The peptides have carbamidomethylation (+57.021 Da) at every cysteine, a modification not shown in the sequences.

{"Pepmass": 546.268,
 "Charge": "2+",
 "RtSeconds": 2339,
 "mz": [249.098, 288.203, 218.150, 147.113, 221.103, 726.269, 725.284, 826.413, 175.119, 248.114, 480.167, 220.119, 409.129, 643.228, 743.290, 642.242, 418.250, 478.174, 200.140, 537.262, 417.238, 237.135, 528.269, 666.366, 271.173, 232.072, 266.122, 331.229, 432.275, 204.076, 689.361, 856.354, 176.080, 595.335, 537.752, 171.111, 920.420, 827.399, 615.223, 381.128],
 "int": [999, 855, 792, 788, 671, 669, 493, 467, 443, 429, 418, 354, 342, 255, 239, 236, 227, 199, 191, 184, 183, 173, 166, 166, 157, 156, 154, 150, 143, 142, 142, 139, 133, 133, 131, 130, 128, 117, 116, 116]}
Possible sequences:
#1 QHCAYTIAK	almost certain
Share of listed intensity explained: 54%
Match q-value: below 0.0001
From protein: Hydroxysteroid dehydrogenase-like protein 2 (HSDL2, Q6YN16)
Location: 164-172
Neutral mass: 1090.521 Da
Residues whose order the peaks leave open: Q1-H2
Fragment assignments: 249.10 is b4^2+ | 218.15 is y2 | 147.11 is y1 | 826.41 is y7 | 248.11 is b2-H2O | 480.17 is b4-NH3 | 409.13 is b3-NH3 | 643.23 is b5-NH3 | 743.29 is b6-H2O | 642.24 is b5-H2O | 200.14 is y2-H2O | 537.26 is p-H2O^2+ | 666.37 is y6 | 232.07 is int. CA | 266.12 is b2 | 331.23 is y3 | 432.28 is y4 | 856.35 is b7-H2O | 595.34 is y5 | 537.75 is p-NH3^2+

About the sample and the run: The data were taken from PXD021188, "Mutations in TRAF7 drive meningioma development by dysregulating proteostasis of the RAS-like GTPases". The sample was sourced from Homo sapiens. Conditions of this sample: material: primary meningeal cells; extract: tryptic digest, total proteome. Digestion enzyme: trypsin. Spectrometer: Q Exactive HF.